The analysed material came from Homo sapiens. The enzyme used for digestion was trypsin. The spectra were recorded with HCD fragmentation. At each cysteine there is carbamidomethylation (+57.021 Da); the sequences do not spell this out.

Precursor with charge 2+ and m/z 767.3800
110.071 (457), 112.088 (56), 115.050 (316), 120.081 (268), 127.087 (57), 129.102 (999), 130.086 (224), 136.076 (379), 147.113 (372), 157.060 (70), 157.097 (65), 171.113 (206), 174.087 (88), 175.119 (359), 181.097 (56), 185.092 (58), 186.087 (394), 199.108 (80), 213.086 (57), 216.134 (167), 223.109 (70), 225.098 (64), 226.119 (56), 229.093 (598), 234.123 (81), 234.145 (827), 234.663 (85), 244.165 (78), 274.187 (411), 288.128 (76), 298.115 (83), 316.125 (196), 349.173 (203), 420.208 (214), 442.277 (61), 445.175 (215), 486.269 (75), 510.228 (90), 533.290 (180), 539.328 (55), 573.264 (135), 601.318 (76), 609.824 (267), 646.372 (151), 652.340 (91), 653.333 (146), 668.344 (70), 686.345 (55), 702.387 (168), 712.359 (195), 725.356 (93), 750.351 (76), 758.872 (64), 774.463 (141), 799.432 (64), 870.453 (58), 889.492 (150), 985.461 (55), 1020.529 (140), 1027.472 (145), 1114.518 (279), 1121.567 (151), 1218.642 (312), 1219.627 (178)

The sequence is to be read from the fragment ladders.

Neutral mass 1532.745 Da (precursor m/z 767.3800, 2+).

Stepping through the y ions from the C-terminus, beginning from water plus a proton (19.018):
y1 147.113: +128.095 = K
y2 234.145: +87.032 = S
y3 349.173: +115.028 = D
y4 420.208: +71.035 = A
y5 533.290: +113.082 = L/I
y6 646.372: +113.082 = L/I
y7 774.463: +128.091 = K
y8 889.492: +115.029 = D
y9 1020.529: +131.037 = M
y10 1121.567: +101.038 = T
From the last y ion to the whole peptide (MH+): 412.19 = an unread stretch

b series, reading in from the N-terminus, initial value a proton (1.007):
b? 115.050: +114.043 = a gap consistent with N, or G + G
b? 229.093: +114.043 = N
b? 316.125: +87.032 = S

Between the cleavages of b 316.125 and y 1121.567, by the precursor mass: 97.07 = P

These singly charged ions give only part of the sequence: [114.043]NSPTMDKLLADSK. Any L could be I.

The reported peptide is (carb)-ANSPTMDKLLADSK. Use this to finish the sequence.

114.043: (carb)-A, 114.043 by calculation
Whole peptide: calculated 1532.750 Da, measured 1532.745.

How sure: 99%
Peak identities:
mz,ion
115.050,b1
129.102,y1-H2O
130.086,y1-NH3
147.113,y1
157.097,int(SP-CO)
171.113,int(PT-CO)
181.097,int(PT-H2O)
185.092,int(SP)
199.108,int(PT)
216.134,y2-H2O
229.093,b2
234.145,y2
288.128,a3
298.115,b3-H2O
316.125,b3
349.173,y3
420.208,y4
445.175,int(PTMD)
533.290,y5
601.318,y11-NH3++
609.824,y11++
646.372,y6
653.333,y12++
758.872,precursor-NH3++
774.463,y7
889.492,y8
1020.529,y9
1121.567,y10
1218.642,y11